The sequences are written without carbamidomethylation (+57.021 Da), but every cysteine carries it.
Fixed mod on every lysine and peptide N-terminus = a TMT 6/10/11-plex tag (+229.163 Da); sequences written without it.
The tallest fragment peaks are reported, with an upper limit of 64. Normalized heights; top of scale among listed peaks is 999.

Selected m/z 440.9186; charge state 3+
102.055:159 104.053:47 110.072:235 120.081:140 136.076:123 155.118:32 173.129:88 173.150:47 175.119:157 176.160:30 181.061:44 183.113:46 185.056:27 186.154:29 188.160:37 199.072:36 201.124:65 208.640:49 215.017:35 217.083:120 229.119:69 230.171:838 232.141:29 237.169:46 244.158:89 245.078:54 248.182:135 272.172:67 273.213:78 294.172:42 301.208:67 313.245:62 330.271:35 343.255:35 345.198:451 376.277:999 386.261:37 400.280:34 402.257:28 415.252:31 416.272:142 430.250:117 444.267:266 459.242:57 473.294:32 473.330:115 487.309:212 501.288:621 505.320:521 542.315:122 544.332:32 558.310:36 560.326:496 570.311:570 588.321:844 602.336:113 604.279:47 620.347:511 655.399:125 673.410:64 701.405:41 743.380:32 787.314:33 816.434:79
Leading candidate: DVGSLDEK
Confidence: 99%
Runners-up: none in contention
Modifications: only the fixed ones | Theoretical neutral mass: 1319.7338 Da | Precursor mass error: +0.1 ppm | Source protein: Protein S100-A13 (S100A13, Q99584) | Order not fixed by the main ion series: none
What each peak is:
102.055 159 immonium E
104.053 47 unassigned
110.072 235 unassigned
120.081 140 unassigned
136.076 123 unassigned
155.118 32 unassigned
173.129 88 SL-CO internal
173.150 47 unassigned
175.119 157 unassigned
176.160 30 unassigned
181.061 44 unassigned
183.113 46 SL-H2O internal
185.056 27 unassigned
186.154 29 unassigned
188.160 37 unassigned
199.072 36 unassigned
201.124 65 SL internal
208.640 49 unassigned
215.017 35 unassigned
217.083 120 DE-CO internal
229.119 69 LD internal
230.171 838 intact tag
232.141 29 unassigned
237.169 46 unassigned
244.158 89 y2-H2O++
245.078 54 DE internal
248.182 135 unassigned
272.172 67 unassigned
273.213 78 unassigned
294.172 42 unassigned
301.208 67 unassigned
313.245 62 unassigned
330.271 35 unassigned
343.255 35 unassigned
345.198 451 b1
376.277 999 y1
386.261 37 unassigned
400.280 34 unassigned
402.257 28 unassigned
415.252 31 unassigned
416.272 142 a2
430.250 117 unassigned
444.267 266 b2
459.242 57 unassigned
473.294 32 a3
473.330 115 unassigned
487.309 212 y2-H2O
501.288 621 b3
505.320 521 y2
542.315 122 unassigned
544.332 32 unassigned
558.310 36 unassigned
560.326 496 a4
570.311 570 b4-H2O
588.321 844 b4
602.336 113 y3-H2O
604.279 47 unassigned
620.347 511 y3
655.399 125 unassigned
673.410 64 a5
701.405 41 b5
743.380 32 unassigned
787.314 33 unassigned
816.434 79 b6

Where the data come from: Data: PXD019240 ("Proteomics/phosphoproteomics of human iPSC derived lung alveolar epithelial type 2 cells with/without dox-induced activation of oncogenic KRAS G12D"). Biological source: Homo sapiens. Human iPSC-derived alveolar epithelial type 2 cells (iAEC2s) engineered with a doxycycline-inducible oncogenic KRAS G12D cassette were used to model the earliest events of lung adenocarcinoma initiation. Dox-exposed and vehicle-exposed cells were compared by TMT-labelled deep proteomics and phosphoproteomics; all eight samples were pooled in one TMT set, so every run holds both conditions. The sample: strain: iPSC line with NKX2-1 GFP and SFTPC tdTomato reporters; material: iPSC-derived alveolar epithelial type 2 cells; genotype: doxycycline-inducible KRAS G12D in AAVS1; extract: whole proteome; tmt mix: doxycycline vs vehicle. The sample was digested using trypsin. These spectra were measured on Q Exactive HF-X. The software merged each recognised isotope cluster into one peak at charge 1.